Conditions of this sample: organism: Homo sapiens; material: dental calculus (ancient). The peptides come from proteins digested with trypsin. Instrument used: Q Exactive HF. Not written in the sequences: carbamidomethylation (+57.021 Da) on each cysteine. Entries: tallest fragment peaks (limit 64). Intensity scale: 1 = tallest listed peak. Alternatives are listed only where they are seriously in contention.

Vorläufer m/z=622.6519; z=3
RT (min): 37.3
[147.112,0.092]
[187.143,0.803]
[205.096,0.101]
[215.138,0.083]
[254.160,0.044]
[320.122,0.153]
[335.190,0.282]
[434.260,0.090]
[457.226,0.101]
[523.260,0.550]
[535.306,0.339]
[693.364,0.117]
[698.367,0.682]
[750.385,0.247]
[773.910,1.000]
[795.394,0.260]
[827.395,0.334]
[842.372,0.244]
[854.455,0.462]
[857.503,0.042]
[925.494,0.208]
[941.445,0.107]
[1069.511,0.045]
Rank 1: FGDPRPGDVAGVYTVSTK
Match confidence: confident, 99%
PTMs: none; Chemical formula: C83H128N22O27; Explained intensity: 69%; Bond coverage: 11 of 17; Observed mass: 1864.934 Da
Assignments: {"y1": 147.112, "y3": 335.190, "y4": 434.260, "y5": 535.306, "y6": 698.367, "y8": 854.455, "y9": 925.494, "y15²⁺": 773.910, "b2": 205.096, "b3": 320.122, "b8": 842.372, "b9": 941.445, "b11": 1069.511, "int(PR)": 254.160, "int(PRPGD)": 523.260}